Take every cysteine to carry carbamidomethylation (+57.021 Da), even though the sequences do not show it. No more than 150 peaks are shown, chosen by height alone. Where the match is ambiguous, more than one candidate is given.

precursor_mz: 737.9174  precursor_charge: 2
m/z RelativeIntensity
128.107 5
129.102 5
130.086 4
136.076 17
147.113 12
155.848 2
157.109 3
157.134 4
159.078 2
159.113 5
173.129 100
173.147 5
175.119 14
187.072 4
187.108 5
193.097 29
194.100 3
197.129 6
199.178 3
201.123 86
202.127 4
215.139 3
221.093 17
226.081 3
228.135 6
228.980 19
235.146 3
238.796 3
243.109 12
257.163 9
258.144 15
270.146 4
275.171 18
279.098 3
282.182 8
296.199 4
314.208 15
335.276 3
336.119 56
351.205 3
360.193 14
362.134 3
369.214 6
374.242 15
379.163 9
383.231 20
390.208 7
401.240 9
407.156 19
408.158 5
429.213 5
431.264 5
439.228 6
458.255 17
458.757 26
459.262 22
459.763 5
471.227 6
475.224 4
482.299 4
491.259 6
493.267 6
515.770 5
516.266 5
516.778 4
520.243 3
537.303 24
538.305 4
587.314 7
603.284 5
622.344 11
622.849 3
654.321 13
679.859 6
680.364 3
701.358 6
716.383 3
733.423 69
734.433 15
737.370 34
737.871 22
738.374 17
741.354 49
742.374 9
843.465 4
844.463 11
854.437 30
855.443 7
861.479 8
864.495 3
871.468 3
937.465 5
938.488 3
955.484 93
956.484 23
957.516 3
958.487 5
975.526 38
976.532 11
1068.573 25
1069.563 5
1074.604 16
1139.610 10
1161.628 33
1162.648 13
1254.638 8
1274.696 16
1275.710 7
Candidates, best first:
- SILSVNQPVYVQK: 99%
Elemental formula: C67H111N17O20
Explained intensity: 45%
Bond coverage: 10 of 12
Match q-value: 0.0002
Precursor neutral mass: 1473.820 Da
Fragment assignments:
a2 173.13
b2 201.12
y6 733.42
y8 975.53
y10 1161.63
y4 537.30
int PVYV 459.26
b4-H2O 383.23
y2 275.17
imm. Y 136.08
y9 1074.60
y3 374.24
b3 314.21
y2-NH3 258.14
y6 M+1 734.43
int PVY 360.19
y1 147.11
int NQ 243.11
y7-NH3 844.46
y8 M+1 976.53
y2-H2O 257.16
b4 401.24
y7 861.48
int PV 197.13
int VNQP 439.23
int VQ 228.14
int SVNQ 429.21
y1-H2O 129.10
int SV-CO 159.11
int SV 187.11
b2 M+1 202.13
y4 M+1 538.31
b5-H2O 482.30
b3-H2O 296.20
y1-NH3 130.09

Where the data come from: Conditions of this sample: organism: Metallosphaera javensis; material: whole cells; treatment: none (host monoculture). The digest was prepared with trypsin. Run on Orbitrap Exploris 480, fragmented with HCD.